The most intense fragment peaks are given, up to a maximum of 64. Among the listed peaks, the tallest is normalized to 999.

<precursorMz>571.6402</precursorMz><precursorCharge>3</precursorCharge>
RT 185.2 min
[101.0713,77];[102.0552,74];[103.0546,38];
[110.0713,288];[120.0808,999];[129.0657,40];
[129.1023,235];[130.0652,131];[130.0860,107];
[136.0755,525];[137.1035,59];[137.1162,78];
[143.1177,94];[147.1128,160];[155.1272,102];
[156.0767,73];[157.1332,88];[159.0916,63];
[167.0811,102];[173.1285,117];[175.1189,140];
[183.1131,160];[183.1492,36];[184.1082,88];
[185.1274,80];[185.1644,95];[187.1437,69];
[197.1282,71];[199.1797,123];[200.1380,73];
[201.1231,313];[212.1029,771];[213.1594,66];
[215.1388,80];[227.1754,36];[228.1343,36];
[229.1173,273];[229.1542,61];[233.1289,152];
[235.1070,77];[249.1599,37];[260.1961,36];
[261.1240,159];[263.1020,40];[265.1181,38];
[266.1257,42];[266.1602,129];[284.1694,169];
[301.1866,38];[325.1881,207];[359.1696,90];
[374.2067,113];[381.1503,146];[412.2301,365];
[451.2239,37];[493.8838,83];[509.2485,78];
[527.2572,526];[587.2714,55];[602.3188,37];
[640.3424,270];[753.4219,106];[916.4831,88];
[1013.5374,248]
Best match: LDFPNLPYLIDGAHK, probability 99%
Mods: none | Calculated mass: 1711.8934 Da | Precursor mass error: +3.2 ppm | Intensity explained: 77% | Bond coverage: 10 of 14 | Observed mass: 1711.899 Da | Residues the ladder does not order: L1-D2, F3-N5, G12-A13
Fragment annotation:
int. GA-CO 101.07
Imm-H 110.07
Imm-F 120.08
int. GA 129.07
y1-H2O 129.10
y1-NH3 130.09
Imm-Y 136.08
y1 147.11
int. PN-CO 184.11
int. LI-CO 199.18
int. NL-CO 200.14
a2 201.12
int. PN 212.10
int. LI 227.18
int. NL 228.13
b2 229.12
int. PY-CO 233.13
int. DF-CO 235.11
int. PY 261.12
int. DF 263.10
int. GAH 266.13
y2-H2O 266.16
y2 284.17
int. PNL 325.19
int. FPN 359.17
int. LPY 374.21
int. DGAH 381.15
y4 412.23
y5-H2O 509.25
y5 527.26
b5 587.27
int. PYLID 602.32
y6 640.34
y7 753.42
y8 916.48
y9 1013.54

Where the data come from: Material from Homo sapiens was analysed. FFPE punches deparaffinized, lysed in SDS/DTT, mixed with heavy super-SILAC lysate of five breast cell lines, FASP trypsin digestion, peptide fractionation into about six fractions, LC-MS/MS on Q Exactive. The method of fragmentation was HCD.